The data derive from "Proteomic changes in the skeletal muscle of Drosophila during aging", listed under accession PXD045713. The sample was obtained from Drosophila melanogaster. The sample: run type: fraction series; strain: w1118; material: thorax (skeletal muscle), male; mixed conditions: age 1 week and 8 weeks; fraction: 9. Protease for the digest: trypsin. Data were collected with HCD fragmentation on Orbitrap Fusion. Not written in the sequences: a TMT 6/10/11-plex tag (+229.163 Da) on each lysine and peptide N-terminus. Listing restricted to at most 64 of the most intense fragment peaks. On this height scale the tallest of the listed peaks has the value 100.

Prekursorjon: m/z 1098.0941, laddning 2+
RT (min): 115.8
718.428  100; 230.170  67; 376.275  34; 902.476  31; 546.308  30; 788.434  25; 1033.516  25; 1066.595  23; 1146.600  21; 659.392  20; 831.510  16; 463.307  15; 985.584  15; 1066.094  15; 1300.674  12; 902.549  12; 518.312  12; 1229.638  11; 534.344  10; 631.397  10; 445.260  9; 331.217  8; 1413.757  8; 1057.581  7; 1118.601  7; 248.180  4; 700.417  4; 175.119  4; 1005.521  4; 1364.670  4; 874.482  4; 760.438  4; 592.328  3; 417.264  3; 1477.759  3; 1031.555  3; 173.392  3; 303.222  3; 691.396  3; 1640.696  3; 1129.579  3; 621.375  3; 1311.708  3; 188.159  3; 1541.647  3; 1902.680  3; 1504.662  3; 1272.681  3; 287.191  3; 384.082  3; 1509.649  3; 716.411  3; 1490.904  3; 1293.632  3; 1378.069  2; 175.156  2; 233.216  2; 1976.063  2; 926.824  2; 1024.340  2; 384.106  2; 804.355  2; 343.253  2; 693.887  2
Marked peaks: y1+ +K = 376.28, y2+ +S = 463.31, y3+ +A = 534.34, y4+ +S = 621.38, y5+ +P = 718.43, y6+ +L = 831.51, y7+ +A = 902.55, b1+ +T = 331.22, b2+ +N = 445.26, b3+ +T = 546.31, b4+ +I = 659.39, b5+ +E = 788.43, b6+ +N = 902.48, b7+ +M = 1033.52, b8+ +L = 1146.60, b9+ +M(ox) = 1293.63, b10+ +A = 1364.67, b11+ +L = 1477.76, y5-H2O+ = 700.42, y8-CH4SO+ = 985.58, b8-NH3+ = 1129.58, b9-CH4SO+ = 1229.64, b10-CH4SO+ = 1300.67, b11-CH4SO+ = 1413.76, a1+ = 303.22, a2+ = 417.26, a3+ = 518.31, a4+ = 631.40, a5+ = 760.44, a6+ = 874.48, a7+ = 1005.52, a8+ = 1118.60, p-CH4SO++ = 1066.09, tag ion = 230.17, p-CH4SO++ iso1 = 1066.60
Peptide call: TNTIENMLM(ox)ALPSASK
Estimated confidence: high, 99%
Intensity explained: 87%
Cleavages seen: 15 of 15
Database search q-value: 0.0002
Protein match: IP18102p (CG17041, A2RVI0)
Measured neutral mass: 2194.174 Da
Residues whose order the peaks leave open: none